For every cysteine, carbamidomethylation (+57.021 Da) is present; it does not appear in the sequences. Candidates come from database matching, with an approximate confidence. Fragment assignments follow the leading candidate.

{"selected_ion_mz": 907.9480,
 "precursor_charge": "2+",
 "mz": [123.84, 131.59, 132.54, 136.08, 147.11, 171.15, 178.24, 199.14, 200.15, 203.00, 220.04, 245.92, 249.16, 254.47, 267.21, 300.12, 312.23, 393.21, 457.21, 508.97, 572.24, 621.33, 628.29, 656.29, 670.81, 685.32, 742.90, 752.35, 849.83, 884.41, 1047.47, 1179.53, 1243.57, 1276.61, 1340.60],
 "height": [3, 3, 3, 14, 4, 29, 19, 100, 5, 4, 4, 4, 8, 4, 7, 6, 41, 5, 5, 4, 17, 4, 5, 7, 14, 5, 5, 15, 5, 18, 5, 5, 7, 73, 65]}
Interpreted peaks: 136.08 Imm-Y; 147.11 y1; 171.15 a2; 199.14 b2; 200.15 b2 13C; 300.12 internal PSD; 312.23 b3; 393.21 y3-64; 457.21 y3; 572.24 y4; 656.29 internal PSDENL; 670.81 y11^2; 685.32 y5; 752.35 y12^2; 1243.57 y10; 1276.61 y11-64; 1340.60 y11
First choice: VVLYPSDENLIDYM(ox)K, 0.99
Mods: oxidation on M14
Calculated mass: 1813.8808 Da
Error: +0.4 ppm
Share of listed intensity explained: 79%
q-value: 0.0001
Species: Trichoplusia ni
Measured neutral mass: 1813.881 Da
Stretches of unproven order: S6-L10, Y13-M14

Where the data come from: The study's record names Spodoptera frugiperda and Trichoplusia ni. The sample: strain: High Five; material: cells; extract: tryptic peptides, high pH reversed-phase prefractionated; method: MaxQuant Andromeda peak list, HCD FTMS. The protease used was trypsin. The peak lists were processed by MaxQuant, which moves fragments of known charge to their 1+ m/z.